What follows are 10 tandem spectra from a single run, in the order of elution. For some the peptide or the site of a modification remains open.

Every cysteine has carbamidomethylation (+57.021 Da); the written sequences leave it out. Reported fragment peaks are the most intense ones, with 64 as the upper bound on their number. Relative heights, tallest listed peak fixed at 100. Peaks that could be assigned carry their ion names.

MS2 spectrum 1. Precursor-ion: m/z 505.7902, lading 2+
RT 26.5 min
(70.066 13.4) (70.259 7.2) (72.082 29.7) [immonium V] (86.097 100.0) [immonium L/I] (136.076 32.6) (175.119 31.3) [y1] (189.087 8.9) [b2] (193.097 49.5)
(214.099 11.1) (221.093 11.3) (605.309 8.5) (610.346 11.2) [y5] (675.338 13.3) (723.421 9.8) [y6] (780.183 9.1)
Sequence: STVLGHIQR (0.99)
Bond coverage: 4 of 8

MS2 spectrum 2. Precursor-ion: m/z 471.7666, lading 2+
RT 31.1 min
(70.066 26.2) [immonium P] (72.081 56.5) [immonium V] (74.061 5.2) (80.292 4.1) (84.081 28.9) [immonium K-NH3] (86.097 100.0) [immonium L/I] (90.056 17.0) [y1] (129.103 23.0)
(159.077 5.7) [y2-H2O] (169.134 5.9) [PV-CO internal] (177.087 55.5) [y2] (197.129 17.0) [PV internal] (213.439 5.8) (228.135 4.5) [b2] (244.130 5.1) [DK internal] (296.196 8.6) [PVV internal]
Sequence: LNDKPVVSA (0.90)
Bond coverage: 3 of 8

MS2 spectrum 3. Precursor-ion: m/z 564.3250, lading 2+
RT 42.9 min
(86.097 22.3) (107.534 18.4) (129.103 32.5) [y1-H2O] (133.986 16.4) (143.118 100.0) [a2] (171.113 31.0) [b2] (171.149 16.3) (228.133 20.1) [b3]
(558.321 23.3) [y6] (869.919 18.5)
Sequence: AVGVGSVPGTGVK (0.90)
Bond coverage: 3 of 12

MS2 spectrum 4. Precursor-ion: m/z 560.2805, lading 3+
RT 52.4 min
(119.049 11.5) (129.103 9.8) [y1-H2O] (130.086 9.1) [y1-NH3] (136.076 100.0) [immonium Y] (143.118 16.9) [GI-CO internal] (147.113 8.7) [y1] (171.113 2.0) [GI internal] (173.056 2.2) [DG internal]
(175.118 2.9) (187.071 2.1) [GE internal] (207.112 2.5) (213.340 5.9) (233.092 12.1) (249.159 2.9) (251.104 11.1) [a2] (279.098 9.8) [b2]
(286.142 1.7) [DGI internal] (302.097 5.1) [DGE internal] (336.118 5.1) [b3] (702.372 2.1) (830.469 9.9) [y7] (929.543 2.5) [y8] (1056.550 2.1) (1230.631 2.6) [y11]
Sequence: YDGIDGEVPRTESLK (0.90)
Bond coverage: 6 of 14

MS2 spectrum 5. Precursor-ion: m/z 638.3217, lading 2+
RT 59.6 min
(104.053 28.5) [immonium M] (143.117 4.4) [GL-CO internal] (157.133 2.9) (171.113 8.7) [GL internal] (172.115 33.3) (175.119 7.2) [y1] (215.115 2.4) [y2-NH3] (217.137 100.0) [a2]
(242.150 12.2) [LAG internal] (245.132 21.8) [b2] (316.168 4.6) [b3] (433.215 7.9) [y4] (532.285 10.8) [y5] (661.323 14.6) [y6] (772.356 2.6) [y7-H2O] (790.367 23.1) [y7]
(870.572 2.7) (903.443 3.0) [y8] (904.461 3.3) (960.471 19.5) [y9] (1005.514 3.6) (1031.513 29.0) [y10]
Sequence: MLAGLEEVNSGR (0.99)
Bond coverage: 8 of 11

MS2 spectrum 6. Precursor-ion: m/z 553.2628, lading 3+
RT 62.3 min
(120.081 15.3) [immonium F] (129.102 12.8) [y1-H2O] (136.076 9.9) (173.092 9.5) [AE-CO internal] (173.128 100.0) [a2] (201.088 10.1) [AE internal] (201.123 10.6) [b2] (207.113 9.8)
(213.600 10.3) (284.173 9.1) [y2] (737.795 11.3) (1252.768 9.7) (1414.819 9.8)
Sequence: SLAEDADLDPEFAHK (0.60)

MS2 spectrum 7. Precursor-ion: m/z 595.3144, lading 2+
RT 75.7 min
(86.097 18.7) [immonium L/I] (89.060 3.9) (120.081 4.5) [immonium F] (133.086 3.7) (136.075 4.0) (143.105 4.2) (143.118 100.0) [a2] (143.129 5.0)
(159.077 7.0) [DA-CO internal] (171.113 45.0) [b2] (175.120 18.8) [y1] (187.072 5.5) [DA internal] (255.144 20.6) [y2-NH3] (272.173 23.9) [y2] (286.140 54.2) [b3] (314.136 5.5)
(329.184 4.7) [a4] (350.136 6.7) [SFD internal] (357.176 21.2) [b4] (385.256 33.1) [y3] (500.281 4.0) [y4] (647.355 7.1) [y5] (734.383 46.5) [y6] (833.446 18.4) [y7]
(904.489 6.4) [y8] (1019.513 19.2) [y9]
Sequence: AVDAVSFDIPR (0.99)
Bond coverage: 9 of 10

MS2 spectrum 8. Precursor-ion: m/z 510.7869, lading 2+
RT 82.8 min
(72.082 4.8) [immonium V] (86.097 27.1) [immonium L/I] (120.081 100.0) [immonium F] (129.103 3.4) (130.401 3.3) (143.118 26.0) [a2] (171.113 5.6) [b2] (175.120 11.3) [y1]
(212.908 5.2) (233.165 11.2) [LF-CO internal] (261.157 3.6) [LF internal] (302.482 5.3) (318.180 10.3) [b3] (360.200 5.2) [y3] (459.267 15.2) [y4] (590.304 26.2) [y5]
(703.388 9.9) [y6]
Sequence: GLFLMVGQR (0.99)
Bond coverage: 6 of 8

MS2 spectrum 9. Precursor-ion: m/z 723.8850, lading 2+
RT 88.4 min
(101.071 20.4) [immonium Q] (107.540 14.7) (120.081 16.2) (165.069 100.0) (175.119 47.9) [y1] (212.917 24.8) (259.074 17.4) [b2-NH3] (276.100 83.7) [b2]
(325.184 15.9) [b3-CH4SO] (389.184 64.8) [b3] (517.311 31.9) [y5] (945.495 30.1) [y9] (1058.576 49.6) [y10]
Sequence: M[Oxidation]QILDVVDAASLR (0.90)
Bond coverage: 5 of 12

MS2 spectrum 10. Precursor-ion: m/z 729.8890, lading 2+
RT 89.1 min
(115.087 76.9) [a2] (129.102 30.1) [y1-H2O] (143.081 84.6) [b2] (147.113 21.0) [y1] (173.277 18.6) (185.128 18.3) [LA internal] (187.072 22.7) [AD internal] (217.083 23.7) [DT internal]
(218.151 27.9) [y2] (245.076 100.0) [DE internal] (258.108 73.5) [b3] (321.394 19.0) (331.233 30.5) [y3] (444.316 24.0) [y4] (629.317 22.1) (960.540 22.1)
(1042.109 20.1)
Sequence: AADELDADTLLLAK (0.90)
Bond coverage: 6 of 13

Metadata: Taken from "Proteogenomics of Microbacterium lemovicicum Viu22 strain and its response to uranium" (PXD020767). The sample was taken from Microbacterium sp. LEw-1055. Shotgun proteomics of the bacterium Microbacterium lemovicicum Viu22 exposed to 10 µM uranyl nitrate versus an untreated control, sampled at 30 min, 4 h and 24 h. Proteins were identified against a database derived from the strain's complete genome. Sample details: strain: Viu22. The peptides result from digestion with trypsin. Instrument = Q Exactive HF.